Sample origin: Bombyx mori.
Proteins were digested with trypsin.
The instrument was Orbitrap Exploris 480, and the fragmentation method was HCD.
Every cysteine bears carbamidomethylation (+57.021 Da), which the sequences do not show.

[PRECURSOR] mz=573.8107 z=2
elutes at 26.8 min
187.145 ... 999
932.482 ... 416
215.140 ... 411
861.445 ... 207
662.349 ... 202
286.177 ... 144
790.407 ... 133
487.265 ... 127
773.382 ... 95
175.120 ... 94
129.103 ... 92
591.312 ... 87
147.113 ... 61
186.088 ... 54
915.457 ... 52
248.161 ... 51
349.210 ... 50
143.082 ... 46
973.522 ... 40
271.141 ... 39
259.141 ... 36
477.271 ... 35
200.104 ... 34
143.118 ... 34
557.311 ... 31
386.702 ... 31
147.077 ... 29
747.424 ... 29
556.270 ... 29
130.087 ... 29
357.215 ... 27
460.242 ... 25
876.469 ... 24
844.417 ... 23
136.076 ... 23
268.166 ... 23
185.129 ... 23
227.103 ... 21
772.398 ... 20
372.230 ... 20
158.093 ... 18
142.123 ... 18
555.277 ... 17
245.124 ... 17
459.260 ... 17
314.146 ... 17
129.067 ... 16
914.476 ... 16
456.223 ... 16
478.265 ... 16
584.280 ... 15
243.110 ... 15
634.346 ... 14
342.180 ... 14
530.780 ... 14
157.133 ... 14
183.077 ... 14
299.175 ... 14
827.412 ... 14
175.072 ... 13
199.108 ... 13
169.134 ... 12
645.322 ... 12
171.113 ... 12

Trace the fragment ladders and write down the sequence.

Precursor m/z 573.8107 at 2+ works out to 1145.607 Da neutral mass.

The y series is read from the C-terminus and starts from water plus a proton (19.018):
y1 147.113: +128.095 = K
y2 248.161: +101.048 = T
y3 349.210: +101.049 = T
y4 477.271: +128.061 = Q
y5 591.312: +114.041 = N
y6 662.349: +71.037 = A
y7 790.407: +128.058 = Q
y8 861.445: +71.038 = A
y9 932.482: +71.037 = A
Difference between MH+ and the last y ion: 214.13 = a gap consistent with L/I + T

From the N-terminus, the b series, with one proton (1.007) as its origin:
b2 215.140: +214.133 = a gap consistent with L/I + T
b3 286.177: +71.037 = A
b4 357.215: +71.038 = A

Result: [214.133 Da]AAQANQTTK, incomplete where a mass is shown.

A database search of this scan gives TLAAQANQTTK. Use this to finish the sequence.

TL accounts for the 214.133 gap (calc. 214.132).
The peptide's calculated mass is 1145.604 Da.

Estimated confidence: 99%
Annotation:
- y1-H2O, 129.103
- y1-NH3, 130.087
- int(AA), 143.082
- y1, 147.113
- int(LA-CO), 157.133
- int(AN-CO), 158.093
- int(LA), 185.129
- int(AN), 186.088
- a2, 187.145
- int(AQ), 200.104
- b2, 215.140
- int(NQ), 243.110
- y2, 248.161
- b3-H2O, 268.166
- int(AAQ), 271.141
- b3, 286.177
- int(QAN), 314.146
- int(AAQA), 342.180
- y3, 349.210
- b4, 357.215
- y7-H2O^2, 386.702
- y4-H2O, 459.260
- y4-NH3, 460.242
- y4, 477.271
- y5, 591.312
- y6-NH3, 645.322
- y6, 662.349
- y7-H2O, 772.398
- y7-NH3, 773.382
- y7, 790.407
- y8-NH3, 844.417
- y8, 861.445
- y9-H2O, 914.476
- y9-NH3, 915.457
- y9, 932.482